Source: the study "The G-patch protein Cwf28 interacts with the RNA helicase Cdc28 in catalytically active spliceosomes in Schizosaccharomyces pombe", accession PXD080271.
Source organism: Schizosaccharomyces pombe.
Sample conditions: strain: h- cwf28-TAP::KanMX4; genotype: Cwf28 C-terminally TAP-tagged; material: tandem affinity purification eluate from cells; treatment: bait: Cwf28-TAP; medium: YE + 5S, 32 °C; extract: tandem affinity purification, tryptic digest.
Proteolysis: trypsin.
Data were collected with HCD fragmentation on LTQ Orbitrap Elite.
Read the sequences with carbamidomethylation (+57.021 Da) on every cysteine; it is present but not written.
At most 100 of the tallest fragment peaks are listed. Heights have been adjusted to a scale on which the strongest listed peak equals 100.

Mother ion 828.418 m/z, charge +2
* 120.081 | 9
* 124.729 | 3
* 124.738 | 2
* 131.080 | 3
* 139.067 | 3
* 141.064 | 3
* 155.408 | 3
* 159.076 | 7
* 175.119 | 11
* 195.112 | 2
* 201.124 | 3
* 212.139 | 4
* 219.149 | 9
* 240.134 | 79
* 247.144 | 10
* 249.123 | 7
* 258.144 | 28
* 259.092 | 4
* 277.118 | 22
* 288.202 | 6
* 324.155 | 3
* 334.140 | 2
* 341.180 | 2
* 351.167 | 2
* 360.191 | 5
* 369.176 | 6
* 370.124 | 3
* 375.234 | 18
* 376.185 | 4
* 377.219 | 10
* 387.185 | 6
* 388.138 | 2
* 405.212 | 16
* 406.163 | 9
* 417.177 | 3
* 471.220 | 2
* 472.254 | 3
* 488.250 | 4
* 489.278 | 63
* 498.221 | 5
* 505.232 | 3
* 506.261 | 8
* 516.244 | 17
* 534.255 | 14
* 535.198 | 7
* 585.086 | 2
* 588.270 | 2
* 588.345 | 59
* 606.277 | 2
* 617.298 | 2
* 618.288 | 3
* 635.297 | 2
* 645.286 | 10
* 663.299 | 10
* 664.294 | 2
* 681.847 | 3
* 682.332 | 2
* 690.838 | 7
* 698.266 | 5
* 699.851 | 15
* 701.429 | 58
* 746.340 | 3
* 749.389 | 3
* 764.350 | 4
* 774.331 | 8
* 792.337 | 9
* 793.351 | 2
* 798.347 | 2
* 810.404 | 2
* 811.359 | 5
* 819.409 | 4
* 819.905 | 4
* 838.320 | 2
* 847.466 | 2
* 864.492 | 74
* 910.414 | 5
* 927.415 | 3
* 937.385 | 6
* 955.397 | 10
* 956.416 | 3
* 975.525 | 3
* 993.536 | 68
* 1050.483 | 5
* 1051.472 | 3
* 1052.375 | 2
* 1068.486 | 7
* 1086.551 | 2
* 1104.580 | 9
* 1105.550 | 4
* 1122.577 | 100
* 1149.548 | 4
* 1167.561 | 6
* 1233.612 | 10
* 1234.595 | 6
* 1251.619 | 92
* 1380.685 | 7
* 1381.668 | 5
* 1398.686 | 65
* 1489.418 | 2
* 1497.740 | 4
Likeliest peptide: GTVFEEEYLVNSLR
Confidence: 99%
Molecular formula: C74H114N18O25 | Calculated monoisotopic mass: 1654.8203 Da | Intensity explained: 88% | Cleavages seen: 12 of 13 | Measured neutral mass: 1654.821 Da
Explained peaks: 1122.577 is y9; 1251.619 is y10; 240.134 is b3-H2O; 864.492 is y7; 993.536 is y8; 1398.686 is y11; 489.278 is y4; 588.345 is y5; 701.429 is y6; 258.144 is b3; 277.118 is internal FE; 375.234 is y3; 516.244 is b5-H2O; 405.212 is b4; 699.851 is y11²⁺; 534.255 is b5; 175.119 is y1; 663.299 is b6; 377.219 is a4; 247.144 is internal VF; 645.286 is b6-H2O; 1233.612 is y10-H2O; 955.397 is b8; 120.081 is F immonium; 219.149 is internal VF-CO; 406.163 is internal FEE; 792.337 is b7; 506.261 is a5; 774.331 is b7-H2O; 159.076 is b2; 1068.486 is b9; 249.123 is internal FE-CO; 690.838 is y11-H2O²⁺; 1380.685 is y11-H2O; 288.202 is y2; 1234.595 is y10-NH3; 937.385 is b8-H2O; 1167.561 is b10; 1050.483 is b9-H2O; 1381.668 is y11-NH3; 376.185 is internal VFE; 1149.548 is b10-H2O; 819.905 is parent-NH3²⁺; 259.092 is internal EE; 1105.550 is y9-NH3; 819.409 is parent-H2O²⁺; 764.350 is a7; 472.254 is y4-NH3; 975.525 is y8-H2O; 131.080 is a2; 505.232 is internal VFEE; 141.064 is b2-H2O; 201.124 is internal TV; 847.466 is y7-NH3